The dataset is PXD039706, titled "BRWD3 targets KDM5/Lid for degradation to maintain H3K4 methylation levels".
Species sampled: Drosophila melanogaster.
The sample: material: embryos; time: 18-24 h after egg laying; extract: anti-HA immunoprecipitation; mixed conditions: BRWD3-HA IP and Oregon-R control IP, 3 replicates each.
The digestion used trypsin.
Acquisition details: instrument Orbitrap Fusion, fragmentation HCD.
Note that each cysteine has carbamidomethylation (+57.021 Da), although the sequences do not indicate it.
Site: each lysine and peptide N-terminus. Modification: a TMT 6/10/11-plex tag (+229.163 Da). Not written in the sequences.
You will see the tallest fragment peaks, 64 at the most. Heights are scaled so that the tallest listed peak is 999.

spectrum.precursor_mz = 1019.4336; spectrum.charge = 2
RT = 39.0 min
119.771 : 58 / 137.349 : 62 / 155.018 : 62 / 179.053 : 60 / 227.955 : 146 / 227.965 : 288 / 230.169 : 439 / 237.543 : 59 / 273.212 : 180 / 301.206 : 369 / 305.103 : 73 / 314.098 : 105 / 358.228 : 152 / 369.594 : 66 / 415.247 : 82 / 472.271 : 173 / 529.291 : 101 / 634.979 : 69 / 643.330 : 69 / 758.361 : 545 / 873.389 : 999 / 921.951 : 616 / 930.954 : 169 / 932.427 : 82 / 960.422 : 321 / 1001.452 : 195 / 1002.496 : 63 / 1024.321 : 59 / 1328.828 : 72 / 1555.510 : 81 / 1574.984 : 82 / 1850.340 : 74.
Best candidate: AGGGGGGDDSSVQDESLDGE
How sure: highly likely
Could also be: none close
Modifications: only the fixed ones; Elemental formula: C76[13C]4H125N22[15N]O39; Monoisotopic mass: 2036.8610 Da; Protein match: Zipper, isoform I (zip, A0A0B4K7Q4); Measured neutral mass: 2036.853 Da; Cleavage: one end was not made by the enzyme
Interpreted peaks: b1 at 301.206, b2 at 358.228, b3 at 415.247, b4 at 472.271, b5 at 529.291, b7 at 643.330, b8 at 758.361, b9 at 873.389, b10 at 960.422, a1 at 273.212, a10 at 932.427, intact tag at 230.169